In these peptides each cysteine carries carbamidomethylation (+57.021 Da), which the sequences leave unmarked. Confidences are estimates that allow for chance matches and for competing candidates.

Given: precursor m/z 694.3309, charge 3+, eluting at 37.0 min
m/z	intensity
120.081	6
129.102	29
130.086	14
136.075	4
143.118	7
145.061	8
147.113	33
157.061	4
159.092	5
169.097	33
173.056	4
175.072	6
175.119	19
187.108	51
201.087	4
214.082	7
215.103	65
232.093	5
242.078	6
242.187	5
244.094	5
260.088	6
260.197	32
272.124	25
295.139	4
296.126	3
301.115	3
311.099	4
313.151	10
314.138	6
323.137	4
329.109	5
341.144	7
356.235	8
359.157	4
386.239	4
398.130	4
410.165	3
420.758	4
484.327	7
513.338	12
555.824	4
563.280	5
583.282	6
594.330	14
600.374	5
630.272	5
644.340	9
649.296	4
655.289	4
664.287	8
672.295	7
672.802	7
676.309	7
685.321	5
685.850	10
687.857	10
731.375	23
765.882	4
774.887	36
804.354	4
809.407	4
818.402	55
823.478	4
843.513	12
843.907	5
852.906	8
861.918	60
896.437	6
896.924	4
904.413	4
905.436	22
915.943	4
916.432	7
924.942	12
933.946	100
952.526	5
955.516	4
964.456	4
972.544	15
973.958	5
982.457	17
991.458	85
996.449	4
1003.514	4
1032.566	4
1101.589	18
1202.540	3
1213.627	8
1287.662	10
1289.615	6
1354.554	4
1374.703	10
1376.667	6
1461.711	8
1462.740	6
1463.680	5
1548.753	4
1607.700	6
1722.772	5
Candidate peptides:
#1 VDGSSSSSSWEESRSPGVLK, firm, 99%
PTMs: none
Molecular formula: C86H137N25O35
Monoisotopic mass: 2079.9709 Da
Bond coverage: 16 of 19
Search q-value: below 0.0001
Neutral mass: 2079.971 Da
Order not fixed by the main ion series: S13-R14, P16-V18
Labelled peaks: 129.102 = y1-H2O | 130.086 = y1-NH3 | 145.061 = internal-GS | 147.113 = y1 | 157.061 = internal-SS-H2O | 159.092 = imm(W) | 173.056 = internal-DG | 175.072 = internal-SS | 187.108 = a2 | 214.082 = internal-GSS-H2O | 215.103 = b2 | 232.093 = internal-GSS | 242.078 = internal-DGS-H2O | 242.187 = y2-H2O | 260.088 = internal-DGS | 260.197 = y2 | 272.124 = b3 | 341.144 = b4-H2O | 359.157 = b4 | 513.338 = y5 | 600.374 = y6 | 644.340 = y11(2+) | 687.857 = y12(2+) | 731.375 = y13(2+) | 765.882 = y14-H2O(2+) | 774.887 = y14(2+) | 818.402 = y15(2+) | 843.513 = y8 | 852.906 = y16-H2O(2+) | 861.918 = y16(2+) | 896.437 = y17-H2O(2+) | 896.924 = y17-NH3(2+) | 905.436 = y17(2+) | 924.942 = y18-H2O(2+) | 933.946 = y18(2+) | 955.516 = y9-NH3 | 972.544 = y9 | 982.457 = y19-H2O(2+) | 991.458 = y19(2+) | 1101.589 = y10 | 1287.662 = y11 | 1374.703 = y12 | 1548.753 = y14

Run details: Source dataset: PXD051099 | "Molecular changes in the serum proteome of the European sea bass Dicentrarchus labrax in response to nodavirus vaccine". Species: Dicentrarchus labrax. Sample conditions: material: blood serum. Enzymatic digestion was performed using trypsin. The peptides were measured on Orbitrap Exploris 480.